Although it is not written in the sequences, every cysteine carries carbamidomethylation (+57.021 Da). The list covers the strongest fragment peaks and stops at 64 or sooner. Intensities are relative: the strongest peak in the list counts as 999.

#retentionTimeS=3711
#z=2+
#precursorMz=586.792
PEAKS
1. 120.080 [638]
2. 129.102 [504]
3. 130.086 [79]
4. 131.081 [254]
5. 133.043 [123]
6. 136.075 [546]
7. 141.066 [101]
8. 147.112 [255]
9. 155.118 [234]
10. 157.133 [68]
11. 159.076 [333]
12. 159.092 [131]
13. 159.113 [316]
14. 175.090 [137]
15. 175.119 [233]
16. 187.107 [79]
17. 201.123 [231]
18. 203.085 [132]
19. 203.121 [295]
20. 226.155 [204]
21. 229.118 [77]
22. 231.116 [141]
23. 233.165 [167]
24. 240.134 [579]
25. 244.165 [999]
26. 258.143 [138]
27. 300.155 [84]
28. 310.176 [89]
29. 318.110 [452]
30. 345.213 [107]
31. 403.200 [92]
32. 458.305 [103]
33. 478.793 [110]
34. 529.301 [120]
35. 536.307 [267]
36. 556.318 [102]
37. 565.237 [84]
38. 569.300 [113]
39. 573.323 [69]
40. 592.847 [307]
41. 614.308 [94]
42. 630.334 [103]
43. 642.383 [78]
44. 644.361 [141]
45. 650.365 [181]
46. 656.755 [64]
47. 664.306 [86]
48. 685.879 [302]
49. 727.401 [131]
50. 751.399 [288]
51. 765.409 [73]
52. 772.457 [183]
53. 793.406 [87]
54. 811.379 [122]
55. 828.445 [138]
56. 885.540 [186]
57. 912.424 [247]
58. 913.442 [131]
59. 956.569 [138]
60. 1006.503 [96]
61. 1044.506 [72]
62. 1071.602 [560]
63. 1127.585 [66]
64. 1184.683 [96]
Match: LFTFVCETR (highly likely)
Calculated mass: 1171.5696 Da; Bond coverage: 5 of 8
Ion assignments:
* 175.12 = y1
* 565.24 = y4
* 664.31 = y5
* 811.38 = y6
* 912.42 = y7
* 233.17 = a2
* 120.08 = Imm-F
* 133.04 = Imm-C(cam)
Likely also present: ASVMADIDALKADITPK (3+), giving y1 147.11, b2 159.08, y2 244.17, b3 258.14, y3 345.21, y5 573.32, y6 644.36, y7 772.46, y8 885.54, y9 956.57, y10 1071.60, y11 1184.68

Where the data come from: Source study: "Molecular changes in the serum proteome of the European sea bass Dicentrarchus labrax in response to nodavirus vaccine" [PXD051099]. Species sampled: Dicentrarchus labrax. Digestion: trypsin. Run on Orbitrap Exploris 480.